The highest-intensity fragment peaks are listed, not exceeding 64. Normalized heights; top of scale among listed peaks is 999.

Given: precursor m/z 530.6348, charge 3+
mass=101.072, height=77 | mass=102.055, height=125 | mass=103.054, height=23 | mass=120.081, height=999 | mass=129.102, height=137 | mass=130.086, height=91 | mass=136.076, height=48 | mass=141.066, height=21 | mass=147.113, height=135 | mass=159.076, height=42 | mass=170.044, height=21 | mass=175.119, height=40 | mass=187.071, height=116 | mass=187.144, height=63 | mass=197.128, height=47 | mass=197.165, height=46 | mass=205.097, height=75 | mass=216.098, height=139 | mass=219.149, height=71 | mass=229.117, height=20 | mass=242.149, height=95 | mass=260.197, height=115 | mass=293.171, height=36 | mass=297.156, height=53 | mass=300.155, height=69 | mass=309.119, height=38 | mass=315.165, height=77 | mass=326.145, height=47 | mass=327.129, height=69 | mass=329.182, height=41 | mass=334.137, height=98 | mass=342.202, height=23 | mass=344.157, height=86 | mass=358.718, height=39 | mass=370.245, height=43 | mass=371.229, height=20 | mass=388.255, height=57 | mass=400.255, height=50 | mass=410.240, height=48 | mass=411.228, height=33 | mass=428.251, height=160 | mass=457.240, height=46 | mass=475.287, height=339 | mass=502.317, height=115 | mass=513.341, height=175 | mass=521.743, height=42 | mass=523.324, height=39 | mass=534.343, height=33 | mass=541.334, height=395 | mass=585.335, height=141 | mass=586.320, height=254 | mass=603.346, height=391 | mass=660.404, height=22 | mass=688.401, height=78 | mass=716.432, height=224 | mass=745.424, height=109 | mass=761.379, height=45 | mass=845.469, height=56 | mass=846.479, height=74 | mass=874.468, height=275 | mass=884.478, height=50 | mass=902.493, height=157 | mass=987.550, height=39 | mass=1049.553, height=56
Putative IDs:
1) KADLIFGEIQSQIK (99%)
Modified residues: none | Elemental formula: C72H120N18O22 | Calculated mass: 1588.8825 Da | Precursor mass error: +0.1 ppm | Intensity explained: 88% | Bonds covered: 11 of 13 | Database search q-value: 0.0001 | Stretches of unproven order: K1-D3
Peak labels:
m/z 120.081: immonium F
m/z 541.334: b_5
m/z 603.346: y_5
m/z 475.287: y_4
m/z 874.468: b_8
m/z 586.320: y_5-NH3
m/z 716.432: y_6
m/z 513.341: a_5
m/z 428.251: b_4
m/z 902.493: y_8
m/z 585.335: y_5-H2O
m/z 216.098: int. QS
m/z 129.102: y_1-H2O
m/z 147.113: y_1
m/z 102.055: immonium E
m/z 187.071: int. AD
m/z 260.197: y_2
m/z 745.424: b_7
m/z 334.137: int. FGE
m/z 242.149: int. IQ
m/z 130.086: y_1-NH3
m/z 344.157: int. QSQ
m/z 688.401: b_6
m/z 315.165: b_3
m/z 101.072: immonium Q
m/z 205.097: int. FG
m/z 300.155: int. ADL
m/z 388.255: y_3
m/z 845.469: y_7
m/z 1049.553: y_9
m/z 297.156: b_3-H2O
m/z 400.255: a_4
m/z 884.478: y_8-H2O
m/z 410.240: b_4-H2O
m/z 326.145: int. QSQ-H2O
m/z 457.240: int. IQSQ
m/z 370.245: y_3-H2O
m/z 159.076: int. AD-CO
m/z 329.182: int. IQS
m/z 987.550: b_9
m/z 523.324: b_5-H2O
m/z 358.718: y_6^2+
m/z 293.171: y_5-H2O^2+
m/z 411.228: b_4-NH3
m/z 342.202: int. DLI
m/z 660.404: a_6
m/z 371.229: y_3-NH3
m/z 229.117: int. DL

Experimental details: Digestion of the proteins employed trypsin. Tandem mass spectra were obtained on Q Exactive.